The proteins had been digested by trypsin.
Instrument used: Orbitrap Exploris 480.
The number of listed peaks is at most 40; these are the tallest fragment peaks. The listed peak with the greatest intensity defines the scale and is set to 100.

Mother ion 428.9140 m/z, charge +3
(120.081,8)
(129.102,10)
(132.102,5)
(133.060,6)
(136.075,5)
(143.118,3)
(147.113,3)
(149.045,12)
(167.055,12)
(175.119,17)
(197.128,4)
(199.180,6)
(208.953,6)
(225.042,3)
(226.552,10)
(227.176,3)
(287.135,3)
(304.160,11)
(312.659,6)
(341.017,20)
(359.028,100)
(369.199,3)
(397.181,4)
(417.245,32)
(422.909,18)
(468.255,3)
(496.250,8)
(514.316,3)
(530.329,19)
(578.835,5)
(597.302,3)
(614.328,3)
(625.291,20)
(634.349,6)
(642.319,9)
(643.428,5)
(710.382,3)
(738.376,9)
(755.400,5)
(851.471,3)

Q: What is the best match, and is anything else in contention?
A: QERVELLIER
Confidence: very high

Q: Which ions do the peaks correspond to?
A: 175.119 [y1], 304.160 [y2], 417.245 [y3], 530.329 [y4], 514.316 [y8(2+)], 578.835 [y9(2+)], 642.319 [b5], 755.400 [b6], 287.135 [y2-NH3], 397.181 [b3-NH3], 496.250 [b4-NH3], 625.291 [b5-NH3], 312.659 [b5-H2O(2+)], 738.376 [b6-NH3], 369.199 [b6-H2O(2+)], 614.328 [a5], 422.909 [p-H2O(3+)], 199.180 [int LL-CO], 227.176 [int LL]

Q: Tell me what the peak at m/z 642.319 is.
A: m/z 642.319 is due to b5, that is, the first 5 residues (QERVE), charge 1+.